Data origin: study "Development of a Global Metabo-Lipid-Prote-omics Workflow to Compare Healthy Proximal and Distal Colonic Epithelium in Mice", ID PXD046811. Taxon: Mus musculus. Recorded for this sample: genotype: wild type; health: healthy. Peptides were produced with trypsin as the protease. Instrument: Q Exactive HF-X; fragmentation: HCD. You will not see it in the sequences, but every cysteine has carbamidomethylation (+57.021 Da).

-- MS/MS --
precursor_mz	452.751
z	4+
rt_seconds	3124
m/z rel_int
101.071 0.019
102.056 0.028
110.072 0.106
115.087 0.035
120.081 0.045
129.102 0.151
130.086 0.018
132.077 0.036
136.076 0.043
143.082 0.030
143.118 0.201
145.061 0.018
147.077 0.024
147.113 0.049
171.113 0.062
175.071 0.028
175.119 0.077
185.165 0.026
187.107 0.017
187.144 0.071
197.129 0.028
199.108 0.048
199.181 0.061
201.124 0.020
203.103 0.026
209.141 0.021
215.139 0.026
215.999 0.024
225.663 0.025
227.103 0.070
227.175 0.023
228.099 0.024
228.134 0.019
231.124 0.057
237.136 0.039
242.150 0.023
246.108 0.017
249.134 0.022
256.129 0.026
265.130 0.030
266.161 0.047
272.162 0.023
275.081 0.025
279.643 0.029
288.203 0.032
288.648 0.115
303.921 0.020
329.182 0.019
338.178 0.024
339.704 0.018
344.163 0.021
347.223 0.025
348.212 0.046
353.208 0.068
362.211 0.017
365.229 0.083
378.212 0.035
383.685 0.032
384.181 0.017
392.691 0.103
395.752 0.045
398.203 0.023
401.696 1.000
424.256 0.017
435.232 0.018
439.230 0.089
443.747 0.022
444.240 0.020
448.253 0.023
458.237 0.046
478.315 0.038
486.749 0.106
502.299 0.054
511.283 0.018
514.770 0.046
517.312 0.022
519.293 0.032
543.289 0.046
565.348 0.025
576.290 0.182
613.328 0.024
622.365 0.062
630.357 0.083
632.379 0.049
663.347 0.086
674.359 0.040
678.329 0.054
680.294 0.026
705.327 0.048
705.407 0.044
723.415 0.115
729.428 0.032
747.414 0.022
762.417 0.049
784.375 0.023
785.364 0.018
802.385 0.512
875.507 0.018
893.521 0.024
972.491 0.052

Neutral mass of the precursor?
Take the m/z, subtract 1.00728, multiply what remains by 4, and you get 1806.975 Da.

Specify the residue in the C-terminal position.
R (arginine).

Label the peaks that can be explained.
175.119 = y1+ +R | 338.178 = y2+ +Y | 439.230 = y3+ +T | 576.290 = y4+ +H | 288.648 = y4++ | 705.327 = y5+ +E | 802.385 = y6+ +P | 401.696 = y6++ | 458.237 = y7++ +I | 972.491 = y8+ +G | 486.749 = y8++ | 543.289 = y9++ +L | 266.161 = b2+ +KH | 365.229 = b3+ +V | 478.315 = b4+ +L | 565.348 = b5+ +S | 622.365 = b6+ +G | 723.415 = b7+ +T | 362.211 = b7++ | 893.521 = b9+ +LG | 279.643 = y4-H2O++ | 344.163 = y5-H2O++ | 784.375 = y6-H2O+ | 785.364 = y6-NH3+ | 392.691 = y6-H2O++ | 249.134 = b2-NH3+ | 347.223 = b3-H2O+ | 705.407 = b7-H2O+ | 353.208 = b7-H2O++ | 875.507 = b9-H2O+ | 448.253 = prec-H2O++++ | 143.118 = LG-CO internal | 145.061 = SG internal | 171.113 = LG internal | 187.144 = TL-CO internal | 197.129 = TL-H2O internal | 199.108 = PE-CO internal | 201.124 = LS internal | 209.141 = HV-CO internal | 215.139 = TL internal | 227.103 = PE internal | 228.099 = SGT-H2O internal | 237.136 = HV internal | 246.108 = SGT internal | 272.162 = GTL internal | 329.182 = GTLG internal | 102.056 = immonium E | 110.072 = immonium H | 136.076 = immonium Y

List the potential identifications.
1) KHVLSGTLGIPEHTYR - confident, 99%

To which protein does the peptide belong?
Thy-1 membrane glycoprotein (Thy1, P01831), residues 61 to 76.

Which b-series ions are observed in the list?
b2, b3, b4, b5, b6, b7 and b9.

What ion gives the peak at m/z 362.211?
The ion observed at m/z 362.211 is b7++. It represents the first 7 residues (KHVLSGT), charge 2+.